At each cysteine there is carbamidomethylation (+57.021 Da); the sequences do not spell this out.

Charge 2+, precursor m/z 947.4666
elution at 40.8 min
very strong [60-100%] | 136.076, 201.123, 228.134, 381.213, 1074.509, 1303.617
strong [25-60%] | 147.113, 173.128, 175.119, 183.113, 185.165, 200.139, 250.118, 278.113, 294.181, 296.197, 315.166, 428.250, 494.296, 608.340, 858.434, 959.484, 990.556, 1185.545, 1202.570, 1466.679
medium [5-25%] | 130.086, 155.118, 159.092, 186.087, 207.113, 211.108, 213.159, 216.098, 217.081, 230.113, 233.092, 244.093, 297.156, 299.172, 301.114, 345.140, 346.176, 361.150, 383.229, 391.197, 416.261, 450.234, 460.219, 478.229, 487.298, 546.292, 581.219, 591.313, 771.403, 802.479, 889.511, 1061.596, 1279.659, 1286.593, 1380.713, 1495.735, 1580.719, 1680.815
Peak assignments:
| m/z | ion |
|---|---|
| 130.086 | y1-NH3 |
| 136.076 | imm(Y) |
| 147.113 | y1 |
| 173.128 | a2 |
| 183.113 | b2-H2O |
| 200.139 | internal-LN-CO |
| 201.123 | b2 |
| 216.098 | internal-QD-CO |
| 217.081 | internal-DT |
| 228.134 | internal-LN |
| 230.113 | internal-TQ |
| 244.093 | internal-QD |
| 250.118 | internal-NY-CO |
| 278.113 | internal-NY |
| 294.181 | y2 |
| 296.197 | b3-H2O |
| 297.156 | internal-SLN-H2O |
| 315.166 | internal-SLN |
| 345.140 | internal-TQD |
| 381.213 | y3 |
| 391.197 | internal-LNY |
| 428.250 | b4 |
| 478.229 | internal-SLNY |
| 494.296 | y4 |
| 591.313 | b5 |
| 608.340 | y5 |
| 771.403 | y6 |
| 858.434 | y7 |
| 959.484 | y8 |
| 1074.509 | y9 |
| 1185.545 | y10-NH3 |
| 1202.570 | y10 |
| 1286.593 | b11 |
| 1303.617 | y11 |
| 1466.679 | y12 |
| 1580.719 | y13 |
Putative peptide: LSLNYTQDTSYNISFK [very strong, 99%]
Formula: C85H128N20O29 | Calculated monoisotopic mass: 1892.9156 Da | Bond coverage: 14 of 15

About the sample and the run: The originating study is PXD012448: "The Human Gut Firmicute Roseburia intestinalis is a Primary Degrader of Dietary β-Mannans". The biological source of the sample is Roseburia intestinalis L1-82. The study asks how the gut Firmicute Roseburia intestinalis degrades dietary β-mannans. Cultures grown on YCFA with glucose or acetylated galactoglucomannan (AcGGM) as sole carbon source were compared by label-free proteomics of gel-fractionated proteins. The protease used was trypsin. Instrument: Q Exactive (fragmentation by HCD).